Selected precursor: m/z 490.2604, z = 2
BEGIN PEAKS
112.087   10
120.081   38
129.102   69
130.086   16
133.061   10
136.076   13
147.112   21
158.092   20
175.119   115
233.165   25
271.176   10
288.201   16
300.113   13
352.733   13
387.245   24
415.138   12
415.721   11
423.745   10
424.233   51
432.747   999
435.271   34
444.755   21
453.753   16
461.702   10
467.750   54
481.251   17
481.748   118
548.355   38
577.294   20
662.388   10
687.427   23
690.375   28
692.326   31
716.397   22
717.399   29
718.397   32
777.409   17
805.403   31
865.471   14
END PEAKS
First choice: DC[Carbamidomethyl]RIFLR
Confidence in the match: near certain
Chemical formula: C42H70N14O11S | Error: -0.7 ppm | Bond coverage: 6 of 6 | Measured neutral mass: 978.506 Da | Residues the ladder does not order: none
What each peak is:
432.747,y6++
481.748,p-NH3++
175.119,y1
424.233,y6-NH3++
548.355,y4
120.081,imm F
435.271,y3
805.403,b6
687.427,y5-NH3
158.092,y1-NH3
577.294,internal-C[Carbamidomethyl]RIF
481.251,p-H2O++
777.409,a6
288.201,y2
352.733,y5++
415.138,b3-NH3
271.176,y2-NH3
112.087,imm R-NH3

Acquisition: Fragmentation = HCD. These are synthetic peptides, not a digest.